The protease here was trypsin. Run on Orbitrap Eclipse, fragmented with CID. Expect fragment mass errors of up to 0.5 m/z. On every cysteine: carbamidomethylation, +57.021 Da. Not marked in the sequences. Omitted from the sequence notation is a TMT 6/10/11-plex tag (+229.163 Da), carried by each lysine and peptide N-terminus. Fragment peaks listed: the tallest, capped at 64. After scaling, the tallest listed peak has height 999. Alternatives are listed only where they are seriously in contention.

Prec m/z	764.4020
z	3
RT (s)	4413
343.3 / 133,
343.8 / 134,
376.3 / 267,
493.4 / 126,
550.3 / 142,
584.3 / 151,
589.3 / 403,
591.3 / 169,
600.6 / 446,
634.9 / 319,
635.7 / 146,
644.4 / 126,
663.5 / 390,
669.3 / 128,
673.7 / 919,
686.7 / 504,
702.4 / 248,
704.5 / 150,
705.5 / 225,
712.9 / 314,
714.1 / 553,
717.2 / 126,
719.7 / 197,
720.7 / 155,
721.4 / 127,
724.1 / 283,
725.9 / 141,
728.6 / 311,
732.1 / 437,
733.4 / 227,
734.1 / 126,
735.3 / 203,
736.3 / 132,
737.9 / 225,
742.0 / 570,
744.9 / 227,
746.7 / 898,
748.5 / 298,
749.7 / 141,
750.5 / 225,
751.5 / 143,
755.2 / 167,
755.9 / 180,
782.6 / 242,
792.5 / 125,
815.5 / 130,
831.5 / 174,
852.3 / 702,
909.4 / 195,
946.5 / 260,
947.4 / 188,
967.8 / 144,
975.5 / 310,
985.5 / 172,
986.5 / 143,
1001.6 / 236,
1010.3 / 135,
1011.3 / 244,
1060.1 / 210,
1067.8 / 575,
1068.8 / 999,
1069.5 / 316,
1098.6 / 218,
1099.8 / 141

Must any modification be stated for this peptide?
No modifications to list.

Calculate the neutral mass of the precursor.
Neutral mass: 2290.184 Da; formula: (m/z − 1.00728) × 3.

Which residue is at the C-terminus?
Arginine, R.

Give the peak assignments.
b1 = 343.3; y4++ = 343.8; b3 or b8++ = 589.3; y9++ = 673.7; b4 = 702.4; y5 = 815.5; b5 = 831.5; y12++ = 852.3; y13++ = 909.4; b6 = 946.5; b6 iso1 = 947.4; y6 = 1001.6

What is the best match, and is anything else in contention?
{"LMDLEDCALWEGKPR": "very high"}

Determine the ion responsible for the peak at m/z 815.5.
The ion observed at m/z 815.5 is y5. It represents the last 5 residues (EGKPR), charge 1+.

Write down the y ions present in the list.
y4, y5, y6, y9, y12 and y13.

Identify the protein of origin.
MAX gene-associated protein (Mga, A2AWL7), residues 992 to 1006.

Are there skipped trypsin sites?
No missed sites.